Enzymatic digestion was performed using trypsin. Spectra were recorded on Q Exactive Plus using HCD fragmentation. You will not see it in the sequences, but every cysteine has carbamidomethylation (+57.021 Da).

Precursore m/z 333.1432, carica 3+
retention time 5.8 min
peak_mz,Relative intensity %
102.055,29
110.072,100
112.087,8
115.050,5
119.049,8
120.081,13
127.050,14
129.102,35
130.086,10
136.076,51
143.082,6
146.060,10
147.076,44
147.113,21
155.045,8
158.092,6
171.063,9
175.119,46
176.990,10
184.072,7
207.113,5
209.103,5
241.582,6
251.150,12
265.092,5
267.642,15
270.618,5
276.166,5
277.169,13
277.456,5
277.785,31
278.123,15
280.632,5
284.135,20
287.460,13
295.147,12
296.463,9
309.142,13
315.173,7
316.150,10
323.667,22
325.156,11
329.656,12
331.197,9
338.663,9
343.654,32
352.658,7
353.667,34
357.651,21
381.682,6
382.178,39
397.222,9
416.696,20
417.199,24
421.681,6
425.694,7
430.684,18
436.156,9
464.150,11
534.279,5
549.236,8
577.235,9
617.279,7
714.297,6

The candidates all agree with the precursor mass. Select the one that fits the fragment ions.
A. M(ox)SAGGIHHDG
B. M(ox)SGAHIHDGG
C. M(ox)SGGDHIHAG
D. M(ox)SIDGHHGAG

The answer is C, M(ox)SGGDHIHAG. Matches among the b and y ions: 2 for A, 3 for B, 11 for C and 3 for D.

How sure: 99%
Identified fragments:
mz,ion
110.072,imm H
147.076,y2
267.642,y5 2+
284.135,y3
316.150,y6-H2O 2+
325.156,y6 2+
353.667,y7 2+
357.651,b7 2+
382.178,y8 2+
397.222,y4
425.694,y9 2+
464.150,b5
534.279,y5